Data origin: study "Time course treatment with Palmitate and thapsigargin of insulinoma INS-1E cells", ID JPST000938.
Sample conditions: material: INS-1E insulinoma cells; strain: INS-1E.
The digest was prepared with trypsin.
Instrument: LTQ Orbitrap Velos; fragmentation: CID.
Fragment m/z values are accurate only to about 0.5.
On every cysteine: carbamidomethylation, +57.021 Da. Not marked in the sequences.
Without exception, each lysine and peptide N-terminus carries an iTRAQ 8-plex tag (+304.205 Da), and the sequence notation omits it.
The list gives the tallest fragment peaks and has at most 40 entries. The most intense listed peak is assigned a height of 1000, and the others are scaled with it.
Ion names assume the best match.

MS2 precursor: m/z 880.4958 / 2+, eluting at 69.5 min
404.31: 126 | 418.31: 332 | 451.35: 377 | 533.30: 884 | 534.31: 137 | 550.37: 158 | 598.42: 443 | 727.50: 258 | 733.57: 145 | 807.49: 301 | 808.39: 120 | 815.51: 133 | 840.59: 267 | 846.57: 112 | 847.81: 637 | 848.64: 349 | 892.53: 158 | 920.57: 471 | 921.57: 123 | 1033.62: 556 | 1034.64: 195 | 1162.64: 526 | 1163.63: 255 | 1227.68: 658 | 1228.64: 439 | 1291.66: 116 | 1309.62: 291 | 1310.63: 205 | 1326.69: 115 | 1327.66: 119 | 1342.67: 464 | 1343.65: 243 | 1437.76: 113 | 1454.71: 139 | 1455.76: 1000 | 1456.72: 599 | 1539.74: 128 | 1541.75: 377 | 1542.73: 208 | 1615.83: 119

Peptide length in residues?
Peptide length = 9 residues.

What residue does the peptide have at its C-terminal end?
K, that is, lysine.

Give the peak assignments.
y1 at 451.35, y2 at 598.42, y3 at 727.50, y4 at 840.59, y7 at 1227.68, y8 at 1342.67, b1 at 418.31, b2 at 533.30, b4 at 807.49, b5 at 920.57, b6 at 1033.62, b7 at 1162.64, b8 at 1309.62, b8-H2O at 1291.66, a5 at 892.53, b2 13C at 534.31, b4 13C at 808.39, b5 13C at 921.57, b6 13C at 1034.64, b7 13C at 1163.63, y7 13C at 1228.64, b8 13C at 1310.63, y8 13C at 1343.65

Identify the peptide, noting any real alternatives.
1) IDCNLLEFK (confidence 99%)

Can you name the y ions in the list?
y1, y2, y3, y4, y7 and y8.

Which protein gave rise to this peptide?
V-type proton ATPase subunit C 1 (Atp6v1c1, Q5FVI6, Rattus norvegicus), residues 374 to 382; number of other genes with the same peptide: 1.

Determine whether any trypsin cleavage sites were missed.
Missed sites: 0.

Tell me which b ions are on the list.
b1, b2, b4, b5, b6, b7 and b8.